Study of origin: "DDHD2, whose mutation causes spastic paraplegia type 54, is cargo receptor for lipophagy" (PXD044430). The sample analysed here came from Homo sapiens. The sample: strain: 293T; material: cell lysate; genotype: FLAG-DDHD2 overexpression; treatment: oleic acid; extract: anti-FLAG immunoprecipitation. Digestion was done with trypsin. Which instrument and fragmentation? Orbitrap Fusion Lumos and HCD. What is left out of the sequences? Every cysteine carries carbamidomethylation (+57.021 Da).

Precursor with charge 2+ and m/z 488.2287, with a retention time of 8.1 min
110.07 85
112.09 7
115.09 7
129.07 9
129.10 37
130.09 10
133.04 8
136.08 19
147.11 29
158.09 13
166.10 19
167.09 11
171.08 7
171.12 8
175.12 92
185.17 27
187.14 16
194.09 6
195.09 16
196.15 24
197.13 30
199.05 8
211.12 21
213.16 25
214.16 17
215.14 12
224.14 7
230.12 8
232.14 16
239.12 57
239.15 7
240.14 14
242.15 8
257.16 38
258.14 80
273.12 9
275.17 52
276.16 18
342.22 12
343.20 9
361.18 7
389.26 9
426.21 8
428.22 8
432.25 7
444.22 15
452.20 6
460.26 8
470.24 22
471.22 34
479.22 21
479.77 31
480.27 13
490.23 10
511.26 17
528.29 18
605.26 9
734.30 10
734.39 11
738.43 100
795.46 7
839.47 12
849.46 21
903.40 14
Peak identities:
m/z 112.09: immonium R-NH3
m/z 158.09: y1-NH3
m/z 175.12: y1
m/z 214.16: a2
m/z 224.14: b2-H2O
m/z 232.14: y2
m/z 242.15: b2
m/z 343.20: a3
m/z 361.18: y3
m/z 479.22: precursor-H2O++
m/z 490.23: y4
m/z 605.26: y5
m/z 734.30: y6
Peptide matches:
1) QLEDEEGR (probable)
Mods: none
Molecular formula: C38H62N12O18
Monoisotopic mass: 974.4305 Da
Precursor mass error: +12.6 ppm
Precursor neutral mass: 974.443 Da